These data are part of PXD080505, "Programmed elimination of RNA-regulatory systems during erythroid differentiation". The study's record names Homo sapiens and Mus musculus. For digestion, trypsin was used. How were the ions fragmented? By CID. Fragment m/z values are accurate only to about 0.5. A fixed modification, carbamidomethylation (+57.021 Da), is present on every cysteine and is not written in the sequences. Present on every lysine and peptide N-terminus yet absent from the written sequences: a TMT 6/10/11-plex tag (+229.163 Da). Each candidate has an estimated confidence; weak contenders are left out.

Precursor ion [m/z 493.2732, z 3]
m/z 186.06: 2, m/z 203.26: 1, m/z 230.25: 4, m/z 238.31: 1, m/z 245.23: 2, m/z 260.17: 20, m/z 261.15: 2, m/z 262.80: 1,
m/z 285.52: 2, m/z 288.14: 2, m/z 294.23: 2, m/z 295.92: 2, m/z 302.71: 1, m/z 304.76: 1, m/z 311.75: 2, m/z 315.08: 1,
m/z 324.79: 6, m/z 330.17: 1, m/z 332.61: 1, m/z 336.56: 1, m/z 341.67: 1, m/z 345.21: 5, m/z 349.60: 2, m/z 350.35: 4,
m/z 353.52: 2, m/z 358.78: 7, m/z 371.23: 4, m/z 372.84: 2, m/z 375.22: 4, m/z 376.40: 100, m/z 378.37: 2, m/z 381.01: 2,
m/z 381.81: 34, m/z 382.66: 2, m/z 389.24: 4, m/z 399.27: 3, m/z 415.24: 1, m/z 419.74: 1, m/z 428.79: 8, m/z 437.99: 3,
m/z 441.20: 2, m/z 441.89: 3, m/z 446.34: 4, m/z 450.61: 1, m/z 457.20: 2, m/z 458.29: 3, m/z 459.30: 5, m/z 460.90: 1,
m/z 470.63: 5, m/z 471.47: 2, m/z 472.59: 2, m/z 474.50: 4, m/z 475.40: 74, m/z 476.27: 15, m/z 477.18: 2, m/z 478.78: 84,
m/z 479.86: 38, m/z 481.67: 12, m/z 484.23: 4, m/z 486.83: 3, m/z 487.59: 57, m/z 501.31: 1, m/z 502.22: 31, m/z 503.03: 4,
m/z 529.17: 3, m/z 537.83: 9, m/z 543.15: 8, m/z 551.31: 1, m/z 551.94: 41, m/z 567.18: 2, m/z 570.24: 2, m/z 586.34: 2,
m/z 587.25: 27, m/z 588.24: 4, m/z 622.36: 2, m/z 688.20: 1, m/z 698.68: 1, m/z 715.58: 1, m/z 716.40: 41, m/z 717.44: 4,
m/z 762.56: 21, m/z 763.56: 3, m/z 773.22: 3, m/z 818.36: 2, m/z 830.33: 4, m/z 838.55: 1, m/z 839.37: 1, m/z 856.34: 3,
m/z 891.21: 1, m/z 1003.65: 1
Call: DNQEGT[-18.0106]FVK [90%]
Calculated mass: 1476.7978 Da; Mass error: -0.0 ppm; Bonds covered: 7 of 8; Measured neutral mass: 1476.798 Da; Order taken from the database: G5-T6
Labelled peaks:
ion	m/z
y1	376.40
y2	475.40
p-H2O 3+	487.59
b4	716.40
b8 2+	551.94
y5 2+	381.81
b7 2+	502.22
b3	587.25
y5	762.56
y2 isotope	476.27
b8-H2O 2+	543.15
b6 2+	428.79
b4 2+	358.78
b1	345.21
b2	459.30
b4 isotope	717.44
b3 isotope	588.24
y6 2+	446.34
y5 isotope	763.56
y3 2+	311.75